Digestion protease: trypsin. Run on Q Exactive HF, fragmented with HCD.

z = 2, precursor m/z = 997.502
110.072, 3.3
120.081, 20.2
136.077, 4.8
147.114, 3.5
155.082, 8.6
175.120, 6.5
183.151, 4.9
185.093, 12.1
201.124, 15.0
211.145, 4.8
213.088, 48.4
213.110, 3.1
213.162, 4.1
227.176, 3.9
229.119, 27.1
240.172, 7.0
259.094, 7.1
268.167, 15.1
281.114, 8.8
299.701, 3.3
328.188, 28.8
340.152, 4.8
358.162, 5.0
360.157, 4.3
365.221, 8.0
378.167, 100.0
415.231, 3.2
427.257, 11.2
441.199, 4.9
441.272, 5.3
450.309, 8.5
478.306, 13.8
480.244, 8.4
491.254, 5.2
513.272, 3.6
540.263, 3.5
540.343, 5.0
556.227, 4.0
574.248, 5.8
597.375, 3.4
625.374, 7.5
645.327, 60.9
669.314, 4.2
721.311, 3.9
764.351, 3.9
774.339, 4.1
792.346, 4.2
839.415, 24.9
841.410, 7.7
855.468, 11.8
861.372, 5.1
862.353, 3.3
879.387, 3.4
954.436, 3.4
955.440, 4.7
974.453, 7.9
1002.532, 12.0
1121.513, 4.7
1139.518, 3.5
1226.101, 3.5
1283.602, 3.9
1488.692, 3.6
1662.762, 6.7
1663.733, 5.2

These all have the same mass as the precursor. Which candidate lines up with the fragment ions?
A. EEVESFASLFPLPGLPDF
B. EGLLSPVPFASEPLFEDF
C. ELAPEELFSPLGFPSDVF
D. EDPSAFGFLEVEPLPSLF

Result: A, EEVESFASLFPLPGLPDF. Count of matched b and y ions: 12 for A, 1 for B, 2 for C and 0 for D.

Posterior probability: 99%
Peak assignments: {"120.081": "imm(F)", "155.082": "internal PG", "183.151": "internal PL-CO", "185.093": "internal PD-CO", "201.124": "internal SL", "211.145": "internal PL", "213.088": "internal PD", "259.094": "b2", "268.167": "internal LPG", "281.114": "y2", "340.152": "b3-H2O", "358.162": "b3", "360.157": "y3-H2O", "365.221": "internal PLPG", "378.167": "y3", "478.306": "internal PLPGL", "480.244": "internal PGLPD", "491.254": "y4", "556.227": "b5-H2O", "574.248": "b5", "645.327": "y6", "721.311": "b6", "764.351": "a7", "774.339": "b7-H2O", "792.346": "b7", "855.468": "y8", "861.372": "b8-H2O", "879.387": "b8", "974.453": "b9-H2O", "1002.532": "y9", "1121.513": "b10-H2O", "1139.518": "b10"}
Likely also present: DLVVLLFETALLSSGFSLEDPQTHSNR/3 at m/z 996.85, with y1 175.120, b2 229.119, b3 328.188, b4 427.257, b5 540.343, y7 839.415, y11 1283.602